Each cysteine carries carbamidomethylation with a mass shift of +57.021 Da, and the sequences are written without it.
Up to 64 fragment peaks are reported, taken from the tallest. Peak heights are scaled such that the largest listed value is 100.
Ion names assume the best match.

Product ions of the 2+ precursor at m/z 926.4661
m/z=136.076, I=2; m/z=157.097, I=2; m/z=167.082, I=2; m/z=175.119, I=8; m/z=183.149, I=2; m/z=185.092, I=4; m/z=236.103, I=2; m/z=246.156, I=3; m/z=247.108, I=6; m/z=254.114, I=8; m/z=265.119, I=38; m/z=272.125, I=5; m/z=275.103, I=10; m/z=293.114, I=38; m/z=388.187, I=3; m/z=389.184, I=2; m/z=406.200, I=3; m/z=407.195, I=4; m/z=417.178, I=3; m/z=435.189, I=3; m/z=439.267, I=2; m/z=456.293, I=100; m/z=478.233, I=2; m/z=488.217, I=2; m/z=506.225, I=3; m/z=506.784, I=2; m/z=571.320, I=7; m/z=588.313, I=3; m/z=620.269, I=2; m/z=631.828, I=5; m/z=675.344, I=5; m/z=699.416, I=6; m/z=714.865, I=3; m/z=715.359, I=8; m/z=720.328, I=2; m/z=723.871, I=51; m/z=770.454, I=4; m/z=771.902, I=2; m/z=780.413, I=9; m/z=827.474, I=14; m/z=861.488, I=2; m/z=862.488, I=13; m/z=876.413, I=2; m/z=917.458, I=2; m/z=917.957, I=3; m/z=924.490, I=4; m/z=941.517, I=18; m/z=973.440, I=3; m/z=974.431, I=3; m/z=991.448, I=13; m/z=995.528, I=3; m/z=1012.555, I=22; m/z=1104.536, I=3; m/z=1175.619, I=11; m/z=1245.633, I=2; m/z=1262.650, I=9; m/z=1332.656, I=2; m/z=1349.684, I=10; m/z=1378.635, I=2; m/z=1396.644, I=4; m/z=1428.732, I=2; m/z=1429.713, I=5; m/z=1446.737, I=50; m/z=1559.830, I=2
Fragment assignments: y4+ at 456.29, y14++ at 723.87, y14+ at 1446.74, b2+ at 293.11, a2+ at 265.12, y10+ at 1012.56, y9+ at 941.52, y8+ at 827.47, y11+ at 1175.62, b2-H2O+ at 275.10, y13+ at 1349.68, y12+ at 1262.65, y15++ at 780.41, y14-NH3++ at 715.36, y1+ at 175.12, int(PSS-H2O) at 254.11, y5+ at 571.32, y6+ at 699.42, y12++ at 631.83, y14-NH3+ at 1429.71, y13++ at 675.34, int(PSS) at 272.13, y7+ at 770.45, y9-NH3+ at 924.49, int(PS) at 185.09, b13+ at 1396.64, int(PSSYA) at 506.23, y14-H2O++ at 714.87, y2+ at 246.16, int(PSSY) at 435.19, y10-NH3+ at 995.53, b3-H2O+ at 388.19, b3+ at 406.20, precursor-NH3++ at 917.96, y11++ at 588.31, y4-NH3+ at 439.27, imm. Y at 136.08, int(PS-CO) at 157.10, y10++ at 506.78, int(PSSYAN) at 620.27, y13-NH3+ at 1332.66, y14-H2O+ at 1428.73, precursor-H2O++ at 917.46, b13-H2O+ at 1378.64, y15-NH3++ at 771.90, int(PS-H2O) at 167.08, y12-NH3+ at 1245.63, y15+ at 1559.83
ID: EYLPSSYANGAKDPIAR (0.99)
Elemental formula: C82H126N22O27
Share of listed intensity explained: 89%
Cleavages seen: 14 of 16
Species: Vibrio cholerae
Neutral mass: 1850.918 Da
Order not shown by the fragments: E1-Y2, P14-I15

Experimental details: Material from Vibrio cholerae O1 biovar El Tor str. N16961 was analysed. Sample details: strain: N16961; material: membrane fraction; fraction: gel band 10. The protein sample was treated with trypsin for digestion. Measured on Orbitrap Fusion Lumos.